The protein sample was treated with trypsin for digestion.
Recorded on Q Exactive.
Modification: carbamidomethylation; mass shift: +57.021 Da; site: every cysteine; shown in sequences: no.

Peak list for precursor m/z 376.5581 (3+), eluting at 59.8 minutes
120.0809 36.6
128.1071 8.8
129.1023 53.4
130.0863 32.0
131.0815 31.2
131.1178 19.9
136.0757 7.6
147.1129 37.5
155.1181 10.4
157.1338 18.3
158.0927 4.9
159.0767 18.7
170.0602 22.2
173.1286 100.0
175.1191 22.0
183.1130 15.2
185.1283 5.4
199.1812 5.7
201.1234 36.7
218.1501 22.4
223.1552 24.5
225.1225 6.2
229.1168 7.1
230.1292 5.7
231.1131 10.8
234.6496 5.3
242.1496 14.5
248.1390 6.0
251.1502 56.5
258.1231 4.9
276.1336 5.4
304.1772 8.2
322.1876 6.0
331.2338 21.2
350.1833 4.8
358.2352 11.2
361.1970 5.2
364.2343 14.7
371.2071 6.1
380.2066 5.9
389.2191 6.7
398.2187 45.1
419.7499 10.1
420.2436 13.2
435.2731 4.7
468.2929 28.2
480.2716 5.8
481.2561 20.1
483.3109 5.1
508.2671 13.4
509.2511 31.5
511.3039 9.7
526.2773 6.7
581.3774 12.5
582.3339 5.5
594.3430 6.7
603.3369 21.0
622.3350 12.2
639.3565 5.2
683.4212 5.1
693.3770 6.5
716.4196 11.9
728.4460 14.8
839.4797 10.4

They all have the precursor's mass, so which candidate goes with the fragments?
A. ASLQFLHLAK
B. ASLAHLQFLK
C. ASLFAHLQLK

A, sequence ASLQFLHLAK. Matched b and y ions stand at 8 for A, 3 for B and 2 for C.

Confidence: 99%
Fragment annotation:
imm. F	120.0809
y1-H2O	129.1023
y1-NH3	130.0863
a2	131.0815
y1	147.1129
b2	159.0767
y2-NH3	201.1234
y2	218.1501
y4^2+	234.6496
HLA internal	322.1876
y3	331.2338
LHL internal	364.2343
LQF internal	389.2191
FLH internal	398.2187
y7-NH3^2+	420.2436
LHLA internal	435.2731
y4	468.2929
FLHL internal	511.3039
QFLH internal	526.2773
y5	581.3774
y6	728.4460
y7-NH3	839.4797